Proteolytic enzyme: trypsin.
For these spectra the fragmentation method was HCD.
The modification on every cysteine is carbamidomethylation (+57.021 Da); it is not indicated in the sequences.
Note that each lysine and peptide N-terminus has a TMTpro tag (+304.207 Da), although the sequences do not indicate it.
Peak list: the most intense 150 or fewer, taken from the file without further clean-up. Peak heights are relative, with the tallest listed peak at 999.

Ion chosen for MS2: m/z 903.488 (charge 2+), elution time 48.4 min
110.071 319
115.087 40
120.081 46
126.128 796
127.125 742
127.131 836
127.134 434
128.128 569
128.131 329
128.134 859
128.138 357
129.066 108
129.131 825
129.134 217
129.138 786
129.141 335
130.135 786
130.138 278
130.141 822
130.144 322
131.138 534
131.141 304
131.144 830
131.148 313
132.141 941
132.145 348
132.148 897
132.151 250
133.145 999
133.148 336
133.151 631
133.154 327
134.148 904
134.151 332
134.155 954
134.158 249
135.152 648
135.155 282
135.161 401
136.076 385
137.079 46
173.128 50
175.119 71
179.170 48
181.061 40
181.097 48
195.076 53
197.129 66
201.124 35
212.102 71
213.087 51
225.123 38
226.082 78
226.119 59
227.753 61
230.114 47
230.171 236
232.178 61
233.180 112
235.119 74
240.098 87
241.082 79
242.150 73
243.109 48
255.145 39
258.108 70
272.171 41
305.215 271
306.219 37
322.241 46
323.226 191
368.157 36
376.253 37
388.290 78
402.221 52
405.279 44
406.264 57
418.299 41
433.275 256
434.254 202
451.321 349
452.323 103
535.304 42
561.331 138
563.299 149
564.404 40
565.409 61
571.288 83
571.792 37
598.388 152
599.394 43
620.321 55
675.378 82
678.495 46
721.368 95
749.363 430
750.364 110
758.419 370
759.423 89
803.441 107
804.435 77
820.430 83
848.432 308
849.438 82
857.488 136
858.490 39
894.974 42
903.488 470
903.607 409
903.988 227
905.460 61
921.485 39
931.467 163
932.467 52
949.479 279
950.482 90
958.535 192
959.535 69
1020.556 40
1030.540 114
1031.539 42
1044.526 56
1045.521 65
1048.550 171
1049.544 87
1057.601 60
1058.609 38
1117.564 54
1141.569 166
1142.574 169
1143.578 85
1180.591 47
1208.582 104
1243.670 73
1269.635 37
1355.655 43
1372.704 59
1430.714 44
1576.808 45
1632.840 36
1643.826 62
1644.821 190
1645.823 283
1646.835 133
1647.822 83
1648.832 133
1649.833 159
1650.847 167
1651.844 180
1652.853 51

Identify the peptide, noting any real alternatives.
EEGEVTVCFK (0.99)

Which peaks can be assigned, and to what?
y1 451.321
y2 598.388
y3 758.419
y4 857.488
y5 958.535
y6 1057.601
y8 1243.670
y9 1372.704
b1 434.254
b2 563.299
b3 620.321
b4 749.363
b5 848.432
b6 949.479
b7 1048.550
b8 1208.582
b9 1355.655
b6-18 931.467
b7-18 1030.540
a1 406.264
a2 535.304
a4 721.368
a6 921.485
a7 1020.556
a8 1180.591
precursor-17(2+) 894.974
precursor(2+) 903.488
imm(F) 120.081
intact tag 305.215
reporter ion 126.128
reporter ion 127.125
reporter ion 127.131
reporter ion 127.134
reporter ion 128.128
reporter ion 128.131
reporter ion 128.134
reporter ion 128.138
reporter ion 129.131
reporter ion 129.134
reporter ion 129.138
reporter ion 129.141
reporter ion 130.135
reporter ion 130.138
reporter ion 130.141
reporter ion 130.144
reporter ion 131.138
reporter ion 131.141
reporter ion 131.144
reporter ion 131.148
reporter ion 132.141
reporter ion 132.145
reporter ion 132.148
reporter ion 132.151
reporter ion 133.145
reporter ion 133.148
reporter ion 133.151
reporter ion 133.154
reporter ion 134.148
reporter ion 134.151
reporter ion 134.155
reporter ion 134.158
reporter ion 135.152
reporter ion 135.155
reporter ion 135.161
intact tag isotope 306.219
y1 isotope 452.323
y2 isotope 599.394
b4 isotope 750.364
y3 isotope 759.423
b5 isotope 849.438
y4 isotope 858.490
precursor(2+) isotope 903.988
b6-18 isotope 932.467
b6 isotope 950.482
y5 isotope 959.535
b7-18 isotope 1031.539
y6 isotope 1058.609

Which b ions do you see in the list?
b1, b2, b3, b4, b5, b6, b7, b8 and b9.

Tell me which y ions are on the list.
y1, y2, y3, y4, y5, y6, y8 and y9.

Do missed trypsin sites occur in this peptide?
The peptide contains none.

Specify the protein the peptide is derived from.
Dynactin subunit 4 (DCTN4, Q9UJW0), residues 411 to 420.